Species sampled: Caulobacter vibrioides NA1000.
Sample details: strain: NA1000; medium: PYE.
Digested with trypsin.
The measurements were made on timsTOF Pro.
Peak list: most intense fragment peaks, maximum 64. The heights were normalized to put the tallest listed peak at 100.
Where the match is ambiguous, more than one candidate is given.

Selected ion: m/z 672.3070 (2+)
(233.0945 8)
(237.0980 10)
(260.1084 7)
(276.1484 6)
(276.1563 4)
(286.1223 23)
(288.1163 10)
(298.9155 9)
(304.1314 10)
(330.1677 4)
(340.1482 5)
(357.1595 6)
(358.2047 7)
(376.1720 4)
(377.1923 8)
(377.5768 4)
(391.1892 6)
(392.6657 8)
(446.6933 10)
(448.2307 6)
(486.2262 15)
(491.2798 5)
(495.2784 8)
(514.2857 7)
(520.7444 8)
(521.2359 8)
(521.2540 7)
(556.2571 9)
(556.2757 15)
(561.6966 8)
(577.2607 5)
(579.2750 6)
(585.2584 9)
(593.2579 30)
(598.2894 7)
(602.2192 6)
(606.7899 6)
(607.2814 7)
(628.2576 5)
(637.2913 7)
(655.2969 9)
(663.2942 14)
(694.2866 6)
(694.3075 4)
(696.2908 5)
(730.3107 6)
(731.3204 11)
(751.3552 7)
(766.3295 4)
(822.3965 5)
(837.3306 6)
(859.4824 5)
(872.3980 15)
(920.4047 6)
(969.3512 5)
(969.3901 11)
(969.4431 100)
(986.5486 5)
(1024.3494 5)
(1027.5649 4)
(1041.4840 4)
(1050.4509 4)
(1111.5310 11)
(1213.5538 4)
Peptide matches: {"MTAAPAAHAMDEK": "very high"}
Modified residues: none | Chemical formula: C55H90N16O19S2 | Monoisotopic mass: 1342.6010 Da | Precursor mass error: -1.1 ppm | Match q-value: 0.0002 | Protein match: SH3 domain protein (CCNA_03169, A0A0H3CAX6) | Organism: Caulobacter vibrioides | Precursor neutral mass: 1342.599 Da | Specificity: one end was not made by the enzyme
Peak assignments: y2 (276.1563); y3 (391.1892); y5 (593.2579); y6 (730.3107); y8 (872.3980); y9 (969.4431); y10(2+) (520.7444); y11 (1111.5310); y11(2+) (556.2571); y12(2+) (606.7899); b2 (233.0945); b3 (304.1314); b8 (751.3552); b9 (822.3965); y7-NH3(2+) (392.6657); b3-H2O (286.1223); b4-H2O (357.1595); b11-H2O (1050.4509); prec-H2O(2+) (663.2942); int. PAAH (377.1923); int. PAAHA (448.2307)